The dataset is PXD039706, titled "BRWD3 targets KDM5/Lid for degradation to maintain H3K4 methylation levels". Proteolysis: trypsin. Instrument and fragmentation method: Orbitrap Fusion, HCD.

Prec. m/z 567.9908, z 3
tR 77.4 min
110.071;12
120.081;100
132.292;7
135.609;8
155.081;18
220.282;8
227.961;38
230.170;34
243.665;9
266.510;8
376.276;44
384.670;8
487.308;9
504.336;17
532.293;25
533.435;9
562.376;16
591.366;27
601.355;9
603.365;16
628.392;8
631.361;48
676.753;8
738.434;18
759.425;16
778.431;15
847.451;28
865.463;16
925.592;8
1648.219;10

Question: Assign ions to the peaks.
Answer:
120.081: F immonium
230.170: cleaved tag
376.276: y1
487.308: y2-NH3
504.336: y2
532.293: b4
591.366: y3
603.365: a5
631.361: b5
738.434: y4
778.431: b6
847.451: b7-H2O
865.463: b7

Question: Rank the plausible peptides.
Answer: (+229.16)-AGSSVFSVFSQK(+229.16)
P(correct): 99%
Next best: none

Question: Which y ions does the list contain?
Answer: y1, y2, y3 and y4.

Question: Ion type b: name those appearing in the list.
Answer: b4, b5, b6 and b7.

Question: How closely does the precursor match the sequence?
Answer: The deviation from the calculated m/z of 567.9907 is +0.1 ppm.

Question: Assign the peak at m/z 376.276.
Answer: Ion: y1. m/z: 376.276. Corresponds to the last residue (K), charge 1+.